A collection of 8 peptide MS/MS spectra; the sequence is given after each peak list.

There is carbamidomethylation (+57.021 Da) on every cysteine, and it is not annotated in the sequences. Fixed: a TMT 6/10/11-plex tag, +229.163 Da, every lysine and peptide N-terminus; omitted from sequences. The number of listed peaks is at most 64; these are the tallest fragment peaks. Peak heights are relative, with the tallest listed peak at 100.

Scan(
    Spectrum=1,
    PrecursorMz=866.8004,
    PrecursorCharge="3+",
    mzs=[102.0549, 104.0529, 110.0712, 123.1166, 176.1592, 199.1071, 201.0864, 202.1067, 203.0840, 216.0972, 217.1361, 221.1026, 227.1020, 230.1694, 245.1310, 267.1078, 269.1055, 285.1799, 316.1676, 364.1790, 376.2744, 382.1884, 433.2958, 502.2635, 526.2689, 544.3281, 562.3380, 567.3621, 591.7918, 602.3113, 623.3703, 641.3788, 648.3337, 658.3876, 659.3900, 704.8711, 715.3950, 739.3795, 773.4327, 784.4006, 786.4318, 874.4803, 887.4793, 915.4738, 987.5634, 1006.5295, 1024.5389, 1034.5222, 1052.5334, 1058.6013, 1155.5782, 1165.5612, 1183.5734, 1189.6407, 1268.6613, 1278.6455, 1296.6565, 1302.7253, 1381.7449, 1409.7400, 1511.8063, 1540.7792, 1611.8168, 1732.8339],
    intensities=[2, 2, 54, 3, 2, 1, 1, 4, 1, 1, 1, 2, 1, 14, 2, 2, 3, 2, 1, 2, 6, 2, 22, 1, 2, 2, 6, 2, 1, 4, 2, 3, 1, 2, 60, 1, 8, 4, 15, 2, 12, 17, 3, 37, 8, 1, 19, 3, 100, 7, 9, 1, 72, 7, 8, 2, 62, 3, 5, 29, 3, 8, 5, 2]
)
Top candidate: EGWLAEHMLIMALTNPEGK
Reliability: almost certain
Residues whose order the peaks leave open: E1-W3
Fragment assignments: [(1052.5334, "b7"), (1183.5734, "b8"), (1296.6565, "b9"), (659.3900, "y4"), (110.0712, "imm H"), (915.4738, "b6"), (1409.7400, "b10"), (433.2958, "y2"), (1024.5389, "a7"), (874.4803, "y6"), (773.4327, "y5"), (230.1694, "whole tag"), (786.4318, "b5"), (1155.5782, "a8"), (1268.6613, "a9"), (1540.7792, "b11"), (987.5634, "y7"), (715.3950, "b4"), (1058.6013, "y8"), (1189.6407, "y9"), (376.2744, "y1"), (562.3380, "y3"), (1381.7449, "a10"), (1611.8168, "b12"), (602.3113, "b3"), (1034.5222, "b7-H2O"), (269.1055, "int. HM"), (887.4793, "a6"), (1302.7253, "y10"), (641.3788, "y4-H2O"), (104.0529, "imm M"), (267.1078, "int. EH"), (544.3281, "y3-H2O"), (102.0549, "imm E"), (245.1310, "int. ML"), (1278.6455, "b9-H2O"), (382.1884, "int. HML"), (227.1020, "int. PE"), (203.0840, "int. MA"), (217.1361, "int. ML-CO"), (201.0864, "int. AE"), (216.0972, "int. TN"), (1165.5612, "b8-H2O"), (316.1676, "int. IMA"), (199.1071, "int. PE-CO")]

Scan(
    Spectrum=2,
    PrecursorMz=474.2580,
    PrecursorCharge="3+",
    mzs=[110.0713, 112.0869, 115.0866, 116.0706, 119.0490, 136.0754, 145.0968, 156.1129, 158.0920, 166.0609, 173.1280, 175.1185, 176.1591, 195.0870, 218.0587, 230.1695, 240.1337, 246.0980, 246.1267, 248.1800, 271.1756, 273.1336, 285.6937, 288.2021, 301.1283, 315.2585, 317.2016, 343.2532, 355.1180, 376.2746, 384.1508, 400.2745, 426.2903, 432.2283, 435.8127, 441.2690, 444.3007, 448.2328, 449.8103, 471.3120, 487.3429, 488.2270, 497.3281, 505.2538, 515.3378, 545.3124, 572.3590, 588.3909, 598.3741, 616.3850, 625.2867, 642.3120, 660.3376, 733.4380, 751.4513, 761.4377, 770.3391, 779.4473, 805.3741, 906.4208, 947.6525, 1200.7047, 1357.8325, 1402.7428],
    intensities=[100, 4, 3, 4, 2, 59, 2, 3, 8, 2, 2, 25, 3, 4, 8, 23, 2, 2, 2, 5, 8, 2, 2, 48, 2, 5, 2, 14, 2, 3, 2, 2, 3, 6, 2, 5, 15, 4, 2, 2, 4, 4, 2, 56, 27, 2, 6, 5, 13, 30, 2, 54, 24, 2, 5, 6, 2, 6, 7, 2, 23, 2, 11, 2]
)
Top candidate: ITATYHGCIR
Reliability: almost certain
Residues whose order the peaks leave open: none
Fragment assignments: [(110.0713, "imm H"), (136.0754, "imm Y"), (505.2538, "y4"), (642.3120, "y5"), (288.2021, "y2"), (616.3850, "b4"), (515.3378, "b3"), (175.1185, "y1"), (230.1695, "whole tag"), (444.3007, "b2"), (343.2532, "b1"), (598.3741, "b4-H2O"), (271.1756, "y2-NH3"), (218.0587, "int. GC"), (158.0920, "y1-NH3"), (805.3741, "y6"), (779.4473, "b5"), (761.4377, "b5-H2O"), (588.3909, "a4"), (315.2585, "a1"), (751.4513, "a5"), (195.0870, "int. HG"), (448.2328, "y3"), (112.0869, "imm R-NH3"), (488.2270, "y4-NH3"), (487.3429, "a3"), (426.2903, "b2-H2O"), (301.1283, "int. YH"), (355.1180, "int. HGC"), (497.3281, "b3-H2O"), (625.2867, "y5-NH3"), (273.1336, "int. YH-CO"), (906.4208, "y7")]

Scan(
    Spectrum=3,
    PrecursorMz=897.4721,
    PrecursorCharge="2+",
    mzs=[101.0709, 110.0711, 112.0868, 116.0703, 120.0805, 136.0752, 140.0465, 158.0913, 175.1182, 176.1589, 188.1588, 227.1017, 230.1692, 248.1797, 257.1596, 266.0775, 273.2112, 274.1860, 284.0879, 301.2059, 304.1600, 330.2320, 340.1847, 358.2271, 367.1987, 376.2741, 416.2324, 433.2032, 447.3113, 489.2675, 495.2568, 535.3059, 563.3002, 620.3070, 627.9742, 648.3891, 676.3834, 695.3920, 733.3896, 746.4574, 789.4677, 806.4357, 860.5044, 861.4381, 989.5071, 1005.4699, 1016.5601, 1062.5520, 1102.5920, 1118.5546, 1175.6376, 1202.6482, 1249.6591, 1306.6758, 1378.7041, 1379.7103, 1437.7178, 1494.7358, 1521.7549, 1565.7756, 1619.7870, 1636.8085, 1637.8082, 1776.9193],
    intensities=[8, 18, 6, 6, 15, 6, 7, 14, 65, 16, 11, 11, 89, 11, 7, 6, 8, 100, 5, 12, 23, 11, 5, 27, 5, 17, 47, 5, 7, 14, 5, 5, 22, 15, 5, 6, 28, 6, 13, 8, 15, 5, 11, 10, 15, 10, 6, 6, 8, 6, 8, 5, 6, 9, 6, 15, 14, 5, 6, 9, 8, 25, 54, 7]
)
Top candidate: ADFLIASSWANDVR
Reliability: almost certain
Residues whose order the peaks leave open: S7-D12
Fragment assignments: [(274.1860, "y2"), (230.1692, "whole tag"), (175.1182, "y1"), (416.2324, "b2"), (676.3834, "b4"), (563.3002, "b3"), (789.4677, "b5"), (120.0805, "imm F"), (158.0913, "y1-NH3"), (489.2675, "int. DFLI"), (301.2059, "b1"), (860.5044, "b6"), (1005.4699, "y9"), (273.2112, "a1"), (257.1596, "y2-NH3"), (112.0868, "imm R-NH3"), (648.3891, "a4"), (1118.5546, "y10"), (1378.7041, "y12"), (1016.5601, "b8-H2O"), (535.3059, "a3")]

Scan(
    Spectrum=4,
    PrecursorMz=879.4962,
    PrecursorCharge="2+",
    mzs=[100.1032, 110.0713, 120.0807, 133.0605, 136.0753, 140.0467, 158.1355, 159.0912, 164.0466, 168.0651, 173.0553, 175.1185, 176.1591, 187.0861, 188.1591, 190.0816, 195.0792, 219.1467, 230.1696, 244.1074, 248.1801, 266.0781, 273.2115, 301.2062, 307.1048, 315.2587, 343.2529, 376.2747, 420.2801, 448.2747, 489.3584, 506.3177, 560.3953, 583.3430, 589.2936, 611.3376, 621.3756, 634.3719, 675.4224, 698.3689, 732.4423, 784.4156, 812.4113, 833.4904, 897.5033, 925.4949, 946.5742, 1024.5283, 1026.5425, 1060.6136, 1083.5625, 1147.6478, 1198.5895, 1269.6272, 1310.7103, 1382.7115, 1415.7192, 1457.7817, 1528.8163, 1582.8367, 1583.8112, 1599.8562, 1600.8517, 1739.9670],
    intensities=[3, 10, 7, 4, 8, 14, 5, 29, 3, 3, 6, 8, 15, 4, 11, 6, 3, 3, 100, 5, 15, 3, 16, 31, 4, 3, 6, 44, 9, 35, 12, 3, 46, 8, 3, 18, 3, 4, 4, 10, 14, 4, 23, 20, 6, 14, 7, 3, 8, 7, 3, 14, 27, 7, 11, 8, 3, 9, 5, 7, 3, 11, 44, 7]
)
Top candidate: AFYSNLTGDALK
Reliability: almost certain
Residues whose order the peaks leave open: none
Fragment assignments: [(230.1696, "whole tag"), (560.3953, "y3"), (376.2747, "y1"), (448.2747, "b2"), (301.2062, "b1"), (1198.5895, "b9"), (812.4113, "b5"), (833.4904, "y6"), (611.3376, "b3"), (273.2115, "a1"), (1147.6478, "y9"), (732.4423, "y5"), (925.4949, "b6"), (489.3584, "y2"), (1310.7103, "y10"), (698.3689, "b4"), (1457.7817, "y11"), (420.2801, "a2"), (1026.5425, "b7"), (1382.7115, "b11"), (136.0753, "imm Y"), (583.3430, "a3"), (1060.6136, "y8"), (1269.6272, "b10"), (120.0807, "imm F"), (946.5742, "y7"), (173.0553, "int. GD"), (897.5033, "a6"), (784.4156, "a5"), (675.4224, "y4"), (1083.5625, "b8")]

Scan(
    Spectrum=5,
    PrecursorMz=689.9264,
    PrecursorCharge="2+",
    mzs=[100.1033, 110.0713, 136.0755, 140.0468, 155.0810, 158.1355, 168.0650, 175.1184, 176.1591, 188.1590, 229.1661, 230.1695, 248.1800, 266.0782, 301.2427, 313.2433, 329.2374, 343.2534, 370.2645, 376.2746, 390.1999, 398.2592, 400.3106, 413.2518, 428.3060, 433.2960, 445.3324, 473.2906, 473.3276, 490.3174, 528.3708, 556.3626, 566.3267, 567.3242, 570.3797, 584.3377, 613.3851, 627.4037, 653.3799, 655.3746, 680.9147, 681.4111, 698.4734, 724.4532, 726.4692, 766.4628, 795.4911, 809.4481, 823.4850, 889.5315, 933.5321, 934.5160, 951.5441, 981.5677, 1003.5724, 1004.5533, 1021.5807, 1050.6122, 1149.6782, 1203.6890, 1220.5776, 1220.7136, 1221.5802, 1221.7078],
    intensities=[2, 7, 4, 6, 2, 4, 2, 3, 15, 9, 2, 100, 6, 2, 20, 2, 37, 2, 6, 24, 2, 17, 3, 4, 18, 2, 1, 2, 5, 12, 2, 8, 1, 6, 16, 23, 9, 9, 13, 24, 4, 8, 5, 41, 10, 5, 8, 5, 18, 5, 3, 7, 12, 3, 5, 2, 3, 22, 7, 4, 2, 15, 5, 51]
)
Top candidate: VVQGLYNK
Reliability: almost certain
Residues whose order the peaks leave open: none
Fragment assignments: [(230.1695, "whole tag"), (329.2374, "b1"), (376.2746, "y1"), (1050.6122, "y7"), (301.2427, "a1"), (428.3060, "b2"), (823.4850, "y5"), (653.3799, "y3"), (951.5441, "y6"), (490.3174, "y2"), (726.4692, "b5"), (613.3851, "b4"), (681.4111, "p-NH3(2+)"), (556.3626, "b3"), (934.5160, "y6-NH3"), (889.5315, "b6"), (698.4734, "a5"), (766.4628, "y4"), (1003.5724, "b7"), (680.9147, "p-H2O(2+)"), (136.0755, "imm Y"), (400.3106, "a2"), (528.3708, "a3"), (473.2906, "y2-NH3")]

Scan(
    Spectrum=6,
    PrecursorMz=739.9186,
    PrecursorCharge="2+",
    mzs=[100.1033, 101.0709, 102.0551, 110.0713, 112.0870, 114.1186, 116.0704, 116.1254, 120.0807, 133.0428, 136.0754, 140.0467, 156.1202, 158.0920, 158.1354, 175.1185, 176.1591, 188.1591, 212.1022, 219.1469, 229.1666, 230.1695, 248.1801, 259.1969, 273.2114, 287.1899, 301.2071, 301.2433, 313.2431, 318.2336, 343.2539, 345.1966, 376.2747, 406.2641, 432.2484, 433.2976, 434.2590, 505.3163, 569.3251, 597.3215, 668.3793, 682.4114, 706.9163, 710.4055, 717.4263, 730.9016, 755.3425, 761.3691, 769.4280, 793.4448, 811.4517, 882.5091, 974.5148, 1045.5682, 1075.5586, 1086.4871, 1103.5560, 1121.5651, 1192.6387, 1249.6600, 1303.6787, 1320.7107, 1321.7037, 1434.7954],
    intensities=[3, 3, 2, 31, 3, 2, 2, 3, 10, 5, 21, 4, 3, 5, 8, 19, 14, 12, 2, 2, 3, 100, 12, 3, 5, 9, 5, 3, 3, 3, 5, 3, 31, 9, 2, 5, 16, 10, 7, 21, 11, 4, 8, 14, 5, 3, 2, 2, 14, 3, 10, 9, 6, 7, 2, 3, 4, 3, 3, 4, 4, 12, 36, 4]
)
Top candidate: GFYLTYEK
Reliability: almost certain
Residues whose order the peaks leave open: none
Fragment assignments: [(230.1695, "whole tag"), (376.2747, "y1"), (136.0754, "imm Y"), (597.3215, "b3"), (434.2590, "b2"), (769.4280, "y4"), (710.4055, "b4"), (668.3793, "y3"), (811.4517, "b5"), (505.3163, "y2"), (120.0807, "imm F"), (406.2641, "a2"), (287.1899, "b1"), (882.5091, "y5"), (1045.5682, "y6"), (569.3251, "a3"), (974.5148, "b6"), (1103.5560, "b7"), (682.4114, "a4"), (793.4448, "b5-H2O"), (1192.6387, "y7"), (259.1969, "a1"), (1075.5586, "a7"), (102.0551, "imm E")]

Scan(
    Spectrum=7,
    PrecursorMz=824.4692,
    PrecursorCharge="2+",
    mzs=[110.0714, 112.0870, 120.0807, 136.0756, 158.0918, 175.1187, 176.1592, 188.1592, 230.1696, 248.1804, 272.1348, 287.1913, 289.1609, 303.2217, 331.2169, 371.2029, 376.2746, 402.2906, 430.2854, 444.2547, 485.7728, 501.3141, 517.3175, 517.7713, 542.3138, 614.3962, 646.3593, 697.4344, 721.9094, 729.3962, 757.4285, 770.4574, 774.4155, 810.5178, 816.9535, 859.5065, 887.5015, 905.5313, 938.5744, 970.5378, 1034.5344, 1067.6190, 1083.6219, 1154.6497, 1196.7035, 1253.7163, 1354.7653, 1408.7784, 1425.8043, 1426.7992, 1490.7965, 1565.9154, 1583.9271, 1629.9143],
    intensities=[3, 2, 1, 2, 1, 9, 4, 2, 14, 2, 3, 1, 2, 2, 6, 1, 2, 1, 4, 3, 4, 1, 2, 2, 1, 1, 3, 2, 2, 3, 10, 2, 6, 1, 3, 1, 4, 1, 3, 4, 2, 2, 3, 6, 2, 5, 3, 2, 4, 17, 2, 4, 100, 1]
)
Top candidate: TVSEQLM(ox)LLVNR
Reliability: almost certain
Residues whose order the peaks leave open: L9-V10
Fragment assignments: [(230.1696, "whole tag"), (175.1187, "y1"), (331.2169, "b1"), (1154.6497, "y10-CH4SO"), (774.4155, "b5"), (1253.7163, "y11-CH4SO"), (430.2854, "b2"), (970.5378, "b7-CH4SO"), (887.5015, "b6"), (646.3593, "b4"), (1083.6219, "b8-CH4SO"), (938.5744, "y8-CH4SO"), (272.1348, "y2-NH3"), (303.2217, "a1"), (1196.7035, "b9-CH4SO"), (1034.5344, "b7"), (289.1609, "y2"), (112.0870, "imm R-NH3"), (697.4344, "y6-CH4SO"), (1067.6190, "y9-CH4SO"), (517.3175, "b3"), (402.2906, "a2"), (614.3962, "y5"), (859.5065, "a6"), (158.0918, "y1-NH3"), (810.5178, "y7-CH4SO"), (501.3141, "y4"), (371.2029, "y3-NH3")]

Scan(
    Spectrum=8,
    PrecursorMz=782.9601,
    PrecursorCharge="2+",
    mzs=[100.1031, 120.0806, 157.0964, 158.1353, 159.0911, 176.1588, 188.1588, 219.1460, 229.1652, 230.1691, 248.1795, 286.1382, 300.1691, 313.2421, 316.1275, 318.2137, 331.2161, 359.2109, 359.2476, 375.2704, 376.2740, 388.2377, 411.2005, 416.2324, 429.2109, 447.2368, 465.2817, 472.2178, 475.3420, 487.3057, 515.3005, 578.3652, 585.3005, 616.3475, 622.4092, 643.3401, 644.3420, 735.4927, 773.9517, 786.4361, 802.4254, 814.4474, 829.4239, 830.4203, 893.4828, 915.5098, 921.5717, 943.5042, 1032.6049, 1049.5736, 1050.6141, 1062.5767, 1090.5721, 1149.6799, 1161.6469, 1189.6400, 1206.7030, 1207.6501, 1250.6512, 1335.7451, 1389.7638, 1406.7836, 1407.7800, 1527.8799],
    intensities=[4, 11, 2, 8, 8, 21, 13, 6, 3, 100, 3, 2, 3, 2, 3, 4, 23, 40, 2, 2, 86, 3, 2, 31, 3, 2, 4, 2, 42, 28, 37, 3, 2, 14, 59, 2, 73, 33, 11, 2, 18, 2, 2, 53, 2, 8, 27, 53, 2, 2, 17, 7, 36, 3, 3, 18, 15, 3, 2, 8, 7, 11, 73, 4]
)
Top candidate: EGVEWLFVK
Reliability: almost certain
Residues whose order the peaks leave open: none
Fragment assignments: [(230.1691, "whole tag"), (376.2740, "y1"), (644.3420, "b4"), (622.4092, "y3"), (943.5042, "b6"), (830.4203, "b5"), (475.3420, "y2"), (359.2109, "b1"), (515.3005, "b3"), (1090.5721, "b7"), (735.4927, "y4"), (416.2324, "b2"), (487.3057, "a3"), (921.5717, "y5"), (331.2161, "a1"), (1189.6400, "b8"), (802.4254, "a5"), (1050.6141, "y6"), (1206.7030, "y8"), (616.3475, "a4"), (773.9517, "p-H2O(2+)"), (120.0806, "imm F"), (915.5098, "a6"), (159.0911, "imm W"), (1062.5767, "a7"), (1149.6799, "y7"), (300.1691, "int. WL"), (316.1275, "int. EW"), (429.2109, "int. EWL"), (388.2377, "a2"), (1161.6469, "a8"), (1032.6049, "y6-H2O"), (286.1382, "int. GVE"), (447.2368, "int. WLF"), (472.2178, "int. GVEW"), (157.0964, "int. GV"), (411.2005, "int. EWL-H2O"), (359.2476, "y1-NH3")]

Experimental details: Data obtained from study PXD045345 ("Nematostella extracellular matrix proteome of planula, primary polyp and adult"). The specimen is from Nematostella vectensis. Proteins were proteolysed with trypsin. Which instrument? Q Exactive.